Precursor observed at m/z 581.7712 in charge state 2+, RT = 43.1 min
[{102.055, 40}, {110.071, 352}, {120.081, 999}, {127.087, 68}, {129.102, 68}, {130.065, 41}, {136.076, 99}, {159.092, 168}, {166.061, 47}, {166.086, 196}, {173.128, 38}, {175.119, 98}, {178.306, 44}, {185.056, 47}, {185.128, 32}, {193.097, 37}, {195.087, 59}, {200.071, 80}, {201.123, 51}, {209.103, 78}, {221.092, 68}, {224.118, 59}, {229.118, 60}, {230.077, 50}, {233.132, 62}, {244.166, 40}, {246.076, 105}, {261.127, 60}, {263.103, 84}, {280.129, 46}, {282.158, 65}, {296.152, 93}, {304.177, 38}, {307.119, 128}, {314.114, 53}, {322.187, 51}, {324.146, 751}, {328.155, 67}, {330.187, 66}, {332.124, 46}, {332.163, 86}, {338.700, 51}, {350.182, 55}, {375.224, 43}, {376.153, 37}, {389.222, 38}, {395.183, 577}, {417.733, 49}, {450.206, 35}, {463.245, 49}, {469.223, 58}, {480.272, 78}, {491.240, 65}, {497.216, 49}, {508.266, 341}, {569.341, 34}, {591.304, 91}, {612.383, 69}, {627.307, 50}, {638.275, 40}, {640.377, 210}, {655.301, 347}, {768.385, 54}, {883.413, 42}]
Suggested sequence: WHAIM[Oxidation]IDNF
Confidence in the match: 99%
Formula: C54H75N13O14S | Share of listed intensity explained: 69% | Specificity: one end was not made by the enzyme | Stretches of unproven order: W1-H2
Annotation: {"immonium H": 110.071, "immonium F": 120.081, "immonium W": 159.092, "y1": 166.086, "AI internal": 185.128, "ID-CO internal": 201.123, "HA internal": 209.103, "ID internal": 229.118, "DN internal": 230.077, "IM[Oxidation]-CO internal": 233.132, "IM[Oxidation] internal": 261.127, "y2-NH3": 263.103, "y2": 280.129, "a2": 296.152, "HAI internal": 322.187, "b2": 324.146, "b5++": 328.155, "AIM[Oxidation] internal": 332.163, "M[Oxidation]ID internal": 376.153, "b3": 395.183, "HAIM[Oxidation] internal": 469.223, "a4": 480.272, "b4": 508.266, "b5-CH4SO": 591.304, "a5": 627.307, "b5": 655.301, "b6": 768.385, "b7": 883.413}

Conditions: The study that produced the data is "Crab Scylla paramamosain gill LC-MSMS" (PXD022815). The sample originates from Scylla paramamosain. The protein sample was treated with trypsin for digestion. Mass spectrometer: Orbitrap Fusion Lumos. Fragmentation method: HCD.